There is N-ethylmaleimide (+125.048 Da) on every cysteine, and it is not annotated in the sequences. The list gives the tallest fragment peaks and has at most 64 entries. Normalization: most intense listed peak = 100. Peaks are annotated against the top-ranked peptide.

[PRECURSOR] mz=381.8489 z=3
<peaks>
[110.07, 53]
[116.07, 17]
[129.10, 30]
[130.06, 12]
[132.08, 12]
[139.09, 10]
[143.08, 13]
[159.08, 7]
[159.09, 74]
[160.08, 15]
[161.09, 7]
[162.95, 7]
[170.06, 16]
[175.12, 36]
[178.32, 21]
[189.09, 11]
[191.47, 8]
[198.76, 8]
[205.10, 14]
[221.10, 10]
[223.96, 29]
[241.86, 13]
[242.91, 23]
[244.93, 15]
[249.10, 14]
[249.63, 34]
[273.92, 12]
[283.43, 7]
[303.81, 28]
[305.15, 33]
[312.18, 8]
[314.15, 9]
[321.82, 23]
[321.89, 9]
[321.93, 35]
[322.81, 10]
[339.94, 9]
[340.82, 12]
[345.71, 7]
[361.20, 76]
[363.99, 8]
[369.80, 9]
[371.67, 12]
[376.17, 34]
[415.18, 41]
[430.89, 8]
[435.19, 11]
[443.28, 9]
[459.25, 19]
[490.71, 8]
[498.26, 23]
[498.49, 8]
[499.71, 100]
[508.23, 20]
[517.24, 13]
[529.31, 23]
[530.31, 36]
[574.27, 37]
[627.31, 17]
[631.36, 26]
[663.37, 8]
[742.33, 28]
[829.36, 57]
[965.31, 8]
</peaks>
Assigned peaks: 175.12: y1; 361.20: y2; 498.26: y3; 249.63: y3²⁺; 627.31: y4; 314.15: y4²⁺; 742.33: y5; 371.67: y5²⁺; 829.36: y6; 415.18: y6²⁺; 508.23: y7²⁺; 517.24: b4; 305.15: y4-H2O²⁺; 499.71: y7-NH3²⁺; 376.17: precursor-NH3³⁺; 110.07: immonium H; 159.09: immonium W
First choice: KWSDEHWR - 99%
PTMs: none; Theoretical neutral mass: 1142.5257 Da; Matched intensity: 49%; Backbone bonds with an ion: 7 of 7; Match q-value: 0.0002; Observed mass: 1142.525 Da

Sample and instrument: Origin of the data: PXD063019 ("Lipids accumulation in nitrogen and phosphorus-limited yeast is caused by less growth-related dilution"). Species listed for the study: Yarrowia lipolytica and Rhodotorula toruloides. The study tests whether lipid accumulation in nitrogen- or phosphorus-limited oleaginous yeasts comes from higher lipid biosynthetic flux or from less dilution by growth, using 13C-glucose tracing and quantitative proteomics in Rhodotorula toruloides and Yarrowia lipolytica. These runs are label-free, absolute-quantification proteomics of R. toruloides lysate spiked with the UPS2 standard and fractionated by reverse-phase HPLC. Recorded for this sample: strain: IFO0880; material: cells; method: label-free data-dependent acquisition, Orbitrap Fusion Lumos. Cleaved with trypsin. The method of fragmentation was HCD.